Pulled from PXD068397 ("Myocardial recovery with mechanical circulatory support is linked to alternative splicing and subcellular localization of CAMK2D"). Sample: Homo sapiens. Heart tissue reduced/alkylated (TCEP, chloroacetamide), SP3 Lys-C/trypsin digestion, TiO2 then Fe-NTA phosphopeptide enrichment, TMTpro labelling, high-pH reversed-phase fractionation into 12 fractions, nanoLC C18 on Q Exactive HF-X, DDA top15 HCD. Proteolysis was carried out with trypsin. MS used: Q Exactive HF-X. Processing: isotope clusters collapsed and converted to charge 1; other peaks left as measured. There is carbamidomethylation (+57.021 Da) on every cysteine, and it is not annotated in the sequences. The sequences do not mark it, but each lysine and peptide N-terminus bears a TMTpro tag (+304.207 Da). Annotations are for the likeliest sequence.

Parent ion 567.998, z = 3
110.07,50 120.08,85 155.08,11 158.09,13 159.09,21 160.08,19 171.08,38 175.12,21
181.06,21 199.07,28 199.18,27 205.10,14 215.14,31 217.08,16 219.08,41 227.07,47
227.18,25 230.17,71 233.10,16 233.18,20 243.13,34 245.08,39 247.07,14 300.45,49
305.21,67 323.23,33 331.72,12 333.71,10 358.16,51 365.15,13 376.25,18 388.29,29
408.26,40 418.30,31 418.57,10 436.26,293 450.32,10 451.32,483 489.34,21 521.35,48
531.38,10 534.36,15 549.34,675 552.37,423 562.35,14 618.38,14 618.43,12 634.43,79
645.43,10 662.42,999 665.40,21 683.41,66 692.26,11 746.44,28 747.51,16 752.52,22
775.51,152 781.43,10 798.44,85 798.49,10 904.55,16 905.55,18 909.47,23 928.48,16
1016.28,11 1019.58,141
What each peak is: 451.32 (y1); 552.37 (y2); 683.41 (y3); 798.44 (y4); 436.26 (b1); 549.34 (b2); 662.42 (b3); 775.51 (b4); 904.55 (b5); 1019.58 (b6); 534.36 (y2-H2O); 665.40 (y3-H2O); 909.47 (y5-H2O); 408.26 (a1); 521.35 (a2); 634.43 (a3); 747.51 (a4); 199.18 (LL-CO internal); 205.10 (MT-CO internal); 215.14 (IE-CO internal); 217.08 (ED-CO internal); 219.08 (DM-CO internal); 227.07 (ED-H2O internal); 227.18 (LL internal); 233.10 (MT internal); 243.13 (IE internal); 245.08 (ED internal); 247.07 (DM internal); 358.16 (IED internal); 305.21 (whole tag); 905.55 (b5 13C)
Suggested sequence: MLLIEDMTK - very strong
Modifications: only the fixed ones | Molecular formula: C63[13C]14H134N12[15N]4O21S2 | Cleavages seen: 8 of 8 | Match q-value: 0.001 | Protein: Titin (TTN, Q8WZ42) | Protein positions: 2411-2419 | Neutral mass: 1700.972 Da